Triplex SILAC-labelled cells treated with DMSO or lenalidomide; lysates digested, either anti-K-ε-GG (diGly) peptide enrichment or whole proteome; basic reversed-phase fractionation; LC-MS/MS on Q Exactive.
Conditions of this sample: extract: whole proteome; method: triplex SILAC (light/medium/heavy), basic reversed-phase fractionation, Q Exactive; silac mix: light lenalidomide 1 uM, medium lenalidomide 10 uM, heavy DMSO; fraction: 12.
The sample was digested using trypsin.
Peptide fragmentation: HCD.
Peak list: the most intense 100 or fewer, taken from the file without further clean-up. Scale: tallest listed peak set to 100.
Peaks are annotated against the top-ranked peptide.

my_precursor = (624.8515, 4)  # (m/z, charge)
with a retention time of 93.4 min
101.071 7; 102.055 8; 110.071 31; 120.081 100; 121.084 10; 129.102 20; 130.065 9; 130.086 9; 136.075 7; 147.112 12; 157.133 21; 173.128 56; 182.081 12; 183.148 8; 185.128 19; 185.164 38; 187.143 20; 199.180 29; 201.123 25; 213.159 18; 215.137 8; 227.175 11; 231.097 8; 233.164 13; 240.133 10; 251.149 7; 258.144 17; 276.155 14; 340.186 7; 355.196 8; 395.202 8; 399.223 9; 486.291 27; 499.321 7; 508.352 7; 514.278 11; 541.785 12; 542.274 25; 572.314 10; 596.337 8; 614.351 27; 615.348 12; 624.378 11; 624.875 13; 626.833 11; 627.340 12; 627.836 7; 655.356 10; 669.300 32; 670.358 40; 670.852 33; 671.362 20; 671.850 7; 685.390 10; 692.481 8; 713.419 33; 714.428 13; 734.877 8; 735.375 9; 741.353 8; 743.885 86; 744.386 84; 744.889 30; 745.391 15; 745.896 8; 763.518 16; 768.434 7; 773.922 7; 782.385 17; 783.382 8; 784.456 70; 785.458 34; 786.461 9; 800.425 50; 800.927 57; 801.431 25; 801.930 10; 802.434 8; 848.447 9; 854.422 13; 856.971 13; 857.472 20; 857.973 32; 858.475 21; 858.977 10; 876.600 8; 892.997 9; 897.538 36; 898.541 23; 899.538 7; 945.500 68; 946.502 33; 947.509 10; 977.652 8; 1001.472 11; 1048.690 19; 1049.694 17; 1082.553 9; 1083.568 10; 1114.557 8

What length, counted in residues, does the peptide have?
It contains 23 residues.

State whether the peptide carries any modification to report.
No, none.

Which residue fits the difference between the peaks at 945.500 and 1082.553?
The gap comes to 137.053. The residue that fits is histidine (H), residue mass 137.059.

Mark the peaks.
147.112 [y1], 276.155 [y2], 486.291 [y4], 848.447 [y7], 945.500 [y8], 1082.553 [y9], 541.785 [y9^2], 399.223 [y10^3], 626.833 [y11^2], 670.358 [y12^2], 743.885 [y13^2], 800.425 [y14^2], 856.971 [y15^2], 499.321 [b5], 614.351 [b6], 713.419 [b7], 784.456 [b8], 897.538 [b9], 129.102 [y1-H2O], 130.086 [y1-NH3], 258.144 [y2-H2O], 734.877 [y13-H2O^2], 735.375 [y13-NH3^2], 596.337 [b6-H2O], 157.133 [LA-CO internal], 185.128 [LA internal], 185.164 [VL-CO internal], 199.180 [II-CO internal], 213.159 [VL internal], 227.175 [II internal], 251.149 [LH internal], 340.186 [PIE internal], 395.202 [SGLH internal], 102.055 [E immonium], 110.071 [H immonium], 120.081 [F immonium], 121.084 [F immonium 13C], 615.348 [b6 13C], 627.340 [y11^2 13C], 627.836 [y11^2 13C2], 714.428 [b7 13C], 744.386 [y13^2 13C], 744.889 [y13^2 13C2], 745.391 [y13^2 13C3], 785.458 [b8 13C], 786.461 [b8 13C2], 800.927 [y14^2 13C], 801.431 [y14^2 13C2], 801.930 [y14^2 13C3], 857.472 [y15^2 13C], 857.973 [y15^2 13C2], 858.475 [y15^2 13C3], 898.541 [b9 13C], 899.538 [b9 13C2], 946.502 [y8 13C], 947.509 [y8 13C2]

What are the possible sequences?
  SKVLADVAIIFSGLHPTNFPIEK, probability 0.99

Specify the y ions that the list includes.
y1, y2, y4, y7, y8, y9, y10, y11, y12, y13, y14 and y15.

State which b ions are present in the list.
b5, b6, b7, b8 and b9.

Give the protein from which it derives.
RNA polymerase II subunit A C-terminal domain phosphatase (CTDP1, Q9Y5B0), residues 631 to 653.

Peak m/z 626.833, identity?
m/z 626.833 = y11^2; the last 11 residues (GLHPTNFPIEK), charge 2+.